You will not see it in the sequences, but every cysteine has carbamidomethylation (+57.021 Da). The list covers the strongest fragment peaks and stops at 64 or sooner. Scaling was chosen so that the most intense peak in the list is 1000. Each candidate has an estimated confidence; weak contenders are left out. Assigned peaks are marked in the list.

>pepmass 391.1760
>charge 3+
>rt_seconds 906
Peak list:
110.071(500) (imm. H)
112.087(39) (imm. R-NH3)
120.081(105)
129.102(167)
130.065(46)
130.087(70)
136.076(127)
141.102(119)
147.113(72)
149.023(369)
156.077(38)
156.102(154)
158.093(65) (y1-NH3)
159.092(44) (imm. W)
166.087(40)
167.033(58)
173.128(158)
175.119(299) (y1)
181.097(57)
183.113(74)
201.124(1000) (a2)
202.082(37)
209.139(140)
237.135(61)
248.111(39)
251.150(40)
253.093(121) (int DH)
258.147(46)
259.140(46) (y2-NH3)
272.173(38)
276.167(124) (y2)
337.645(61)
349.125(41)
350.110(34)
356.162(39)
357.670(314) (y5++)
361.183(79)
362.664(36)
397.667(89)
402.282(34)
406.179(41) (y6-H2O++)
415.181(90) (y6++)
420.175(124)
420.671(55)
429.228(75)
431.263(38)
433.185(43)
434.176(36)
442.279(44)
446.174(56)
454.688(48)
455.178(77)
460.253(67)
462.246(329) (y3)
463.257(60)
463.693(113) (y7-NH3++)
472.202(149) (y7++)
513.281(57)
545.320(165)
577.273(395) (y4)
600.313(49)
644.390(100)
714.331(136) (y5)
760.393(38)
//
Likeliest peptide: DINDHDWTR
Match probability: 0.99
Modified residues: none | Chemical formula: C49H70N16O18 | Theoretical neutral mass: 1170.5054 Da | Share of listed intensity explained: 51% | Cleavages seen: 7 of 8 | Source protein: Semenogelin-2 (SEMG2, Q02383) | Residues: 72-80 | Taxon: Homo sapiens | Order taken from the database: D1-I2

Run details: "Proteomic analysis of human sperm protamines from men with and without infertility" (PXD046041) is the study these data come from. Source species: Homo sapiens. The sample was digested using trypsin. MS/MS acquired on Orbitrap Fusion Lumos.